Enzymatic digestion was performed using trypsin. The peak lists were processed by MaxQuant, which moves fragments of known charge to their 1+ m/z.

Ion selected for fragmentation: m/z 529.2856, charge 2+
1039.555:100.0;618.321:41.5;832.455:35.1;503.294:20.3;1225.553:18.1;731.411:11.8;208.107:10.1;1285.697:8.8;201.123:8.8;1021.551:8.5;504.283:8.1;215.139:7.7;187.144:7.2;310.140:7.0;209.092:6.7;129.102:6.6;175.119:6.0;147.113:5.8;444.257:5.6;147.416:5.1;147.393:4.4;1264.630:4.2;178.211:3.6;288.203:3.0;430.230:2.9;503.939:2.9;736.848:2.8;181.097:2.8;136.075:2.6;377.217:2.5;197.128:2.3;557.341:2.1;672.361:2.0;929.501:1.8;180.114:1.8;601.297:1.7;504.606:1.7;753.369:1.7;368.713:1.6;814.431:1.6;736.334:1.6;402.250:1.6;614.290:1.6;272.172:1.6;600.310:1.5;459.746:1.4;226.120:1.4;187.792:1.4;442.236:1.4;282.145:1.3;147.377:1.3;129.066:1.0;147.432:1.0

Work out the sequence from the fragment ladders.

The precursor at m/z 529.2856 with charge 2+ has a neutral mass of 1056.557 Da.

y ions, from the C-terminus, starting at water plus a proton (19.018):
y1 175.119: +156.101 = R
y2 288.203: +113.084 = L/I
y3 402.250: +114.047 = N
y4 503.294: +101.044 = T
y5 618.321: +115.027 = D
y6 731.411: +113.090 = L/I
y7 832.455: +101.044 = T
y8 929.501: +97.046 = P
How far from the last y ion to MH+? 128.06 = Q

The peptide assignment is QPTLDTNLR, for which the calculated mass is 1056.556 Da. Caveat: nothing in these steps tells L from I.

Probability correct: 0.99
Explained peaks:
m/z 175.119: y1 +R
m/z 288.203: y2 +L
m/z 402.250: y3 +N
m/z 503.294: y4 +T
m/z 618.321: y5 +D
m/z 731.411: y6 +L
m/z 832.455: y7 +T
m/z 929.501: y8 +P
m/z 226.120: b2 +QP
m/z 600.310: y5-H2O
m/z 601.297: y5-NH3
m/z 814.431: y7-H2O
m/z 208.107: b2-H2O
m/z 209.092: b2-NH3
m/z 310.140: b3-NH3